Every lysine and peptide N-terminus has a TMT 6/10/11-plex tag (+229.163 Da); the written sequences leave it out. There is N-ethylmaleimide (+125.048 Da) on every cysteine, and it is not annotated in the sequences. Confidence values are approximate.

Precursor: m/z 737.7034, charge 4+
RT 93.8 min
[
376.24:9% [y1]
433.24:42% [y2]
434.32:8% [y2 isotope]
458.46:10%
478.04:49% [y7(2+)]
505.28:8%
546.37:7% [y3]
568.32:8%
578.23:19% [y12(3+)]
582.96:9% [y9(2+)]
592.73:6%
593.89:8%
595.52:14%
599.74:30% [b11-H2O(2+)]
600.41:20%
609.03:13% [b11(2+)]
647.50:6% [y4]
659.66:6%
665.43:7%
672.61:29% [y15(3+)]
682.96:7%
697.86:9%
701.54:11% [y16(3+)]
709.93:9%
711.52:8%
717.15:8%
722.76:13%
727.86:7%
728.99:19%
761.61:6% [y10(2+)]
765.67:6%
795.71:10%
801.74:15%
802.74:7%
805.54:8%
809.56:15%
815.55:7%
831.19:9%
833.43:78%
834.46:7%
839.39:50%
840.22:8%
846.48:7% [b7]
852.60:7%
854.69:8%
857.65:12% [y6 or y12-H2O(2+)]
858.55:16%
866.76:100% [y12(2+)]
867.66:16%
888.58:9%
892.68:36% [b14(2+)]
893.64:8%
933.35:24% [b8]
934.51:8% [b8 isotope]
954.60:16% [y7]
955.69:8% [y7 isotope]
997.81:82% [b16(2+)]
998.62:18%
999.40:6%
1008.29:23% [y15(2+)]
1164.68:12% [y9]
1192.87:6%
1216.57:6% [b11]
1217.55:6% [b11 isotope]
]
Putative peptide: IGSGNSTSPSVPLKPLPPLTLGK
Certainty: 99%
Alternative assignments: none found
Modifications: only the fixed ones
Molecular formula: C126[13C]12H234N29[15N]3O37
Monoisotopic mass: 2946.7726 Da
Mass error: +4.0 ppm
Bonds covered: 10 of 22
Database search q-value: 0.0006
From protein: Integrator complex subunit 12 (Ints12, Q9D168)
Residues whose order the peaks leave open: I1-T7, P9-V11, P12-L13, P15-L16, P17-L19

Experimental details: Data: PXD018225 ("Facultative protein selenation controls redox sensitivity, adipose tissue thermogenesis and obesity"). Organism of origin: Mus musculus. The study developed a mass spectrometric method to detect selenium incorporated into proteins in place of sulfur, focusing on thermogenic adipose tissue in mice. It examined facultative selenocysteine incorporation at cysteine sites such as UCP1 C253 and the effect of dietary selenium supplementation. The proteins were cleaved with trypsin. Fragment spectra were generated by CID and measured on LTQ Orbitrap Velos. The fragment scans are low resolution (about ±0.5 m/z).